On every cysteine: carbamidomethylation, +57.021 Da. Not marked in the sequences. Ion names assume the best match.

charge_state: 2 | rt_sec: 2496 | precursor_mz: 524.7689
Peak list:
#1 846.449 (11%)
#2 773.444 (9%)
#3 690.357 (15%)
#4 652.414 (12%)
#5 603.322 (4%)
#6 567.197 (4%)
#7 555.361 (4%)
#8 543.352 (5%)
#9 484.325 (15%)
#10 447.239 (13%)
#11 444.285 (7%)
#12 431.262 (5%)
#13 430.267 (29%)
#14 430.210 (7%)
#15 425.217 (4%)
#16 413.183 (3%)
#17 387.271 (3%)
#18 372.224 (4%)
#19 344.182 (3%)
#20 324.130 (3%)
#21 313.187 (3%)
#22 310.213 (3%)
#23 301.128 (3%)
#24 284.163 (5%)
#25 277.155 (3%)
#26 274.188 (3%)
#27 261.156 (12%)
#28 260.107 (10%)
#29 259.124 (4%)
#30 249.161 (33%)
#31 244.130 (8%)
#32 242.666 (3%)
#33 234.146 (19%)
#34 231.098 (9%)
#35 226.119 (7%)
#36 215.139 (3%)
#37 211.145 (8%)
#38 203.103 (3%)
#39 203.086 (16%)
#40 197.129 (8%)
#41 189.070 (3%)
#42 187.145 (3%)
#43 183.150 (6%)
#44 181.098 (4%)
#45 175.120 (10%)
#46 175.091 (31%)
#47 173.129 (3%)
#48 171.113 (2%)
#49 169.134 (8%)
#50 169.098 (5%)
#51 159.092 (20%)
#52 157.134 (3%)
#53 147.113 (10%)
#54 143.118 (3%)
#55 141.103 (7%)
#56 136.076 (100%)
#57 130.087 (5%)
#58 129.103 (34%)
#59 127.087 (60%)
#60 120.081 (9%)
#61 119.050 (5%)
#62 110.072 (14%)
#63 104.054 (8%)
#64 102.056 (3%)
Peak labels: 147.113 y1; 261.156 y2; 447.239 y3; 603.322 y5; 690.357 y6; 846.449 y8; 203.086 b2; 260.107 b3; 129.103 y1-18; 130.087 y1-17; 244.130 y2-17; 430.210 y3-17; 175.091 a2; 104.054 immonium M; 159.092 immonium W
Candidate sequences:
#1 AMGVSGVWNK, probability 99%
Modified residues: none; Calculated mass: 1047.5172 Da; Share of listed intensity explained: 30%; Bonds covered: 7 of 9; Order taken from the database: A1-M2, G6-V7

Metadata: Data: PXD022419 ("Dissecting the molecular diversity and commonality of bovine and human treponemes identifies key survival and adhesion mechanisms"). Proteins were cut into peptides with trypsin. MS used: Q Exactive.